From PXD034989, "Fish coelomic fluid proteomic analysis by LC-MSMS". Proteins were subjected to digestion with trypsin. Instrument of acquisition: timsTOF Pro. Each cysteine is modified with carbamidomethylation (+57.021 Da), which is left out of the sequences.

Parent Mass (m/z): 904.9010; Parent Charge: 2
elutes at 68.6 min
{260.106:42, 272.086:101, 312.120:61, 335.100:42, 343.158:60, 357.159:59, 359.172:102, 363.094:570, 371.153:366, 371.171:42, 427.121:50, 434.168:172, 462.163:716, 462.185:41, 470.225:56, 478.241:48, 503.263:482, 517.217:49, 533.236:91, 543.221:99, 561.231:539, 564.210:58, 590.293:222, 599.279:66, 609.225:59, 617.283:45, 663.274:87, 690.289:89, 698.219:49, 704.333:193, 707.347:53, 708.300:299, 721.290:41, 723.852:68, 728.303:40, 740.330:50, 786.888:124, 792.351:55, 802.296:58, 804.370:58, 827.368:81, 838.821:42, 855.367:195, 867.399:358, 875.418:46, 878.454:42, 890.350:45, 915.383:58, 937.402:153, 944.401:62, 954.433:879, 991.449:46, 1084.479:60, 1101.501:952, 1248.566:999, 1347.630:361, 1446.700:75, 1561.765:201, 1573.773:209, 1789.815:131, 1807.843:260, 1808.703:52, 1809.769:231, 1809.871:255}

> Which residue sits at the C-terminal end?
Lysine (K)

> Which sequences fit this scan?
SDCVVFFSYNSPCVK (confident, 99%)

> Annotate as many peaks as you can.
y4 503.263
y5 590.293
y6 704.333
y7 867.399
y8 954.433
y9 1101.501
y10 1248.566
y11 1347.630
y12 1446.700
y12^2 723.852
b3 363.094
b4 462.163
b5 561.231
b6 708.300
b7 855.367
y8-17 937.402
y9-17 1084.479
b5-18 543.221
b6-18 690.289
a3 335.100
a4 434.168
a5 533.236
a7 827.368
internal CV 260.106
internal PCV 357.159
internal CVV 359.172

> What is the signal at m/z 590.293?
What appears at m/z 590.293 is y5, namely the last 5 residues (SPCVK), charge 1+.

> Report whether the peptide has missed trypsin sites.
Missed sites: 0.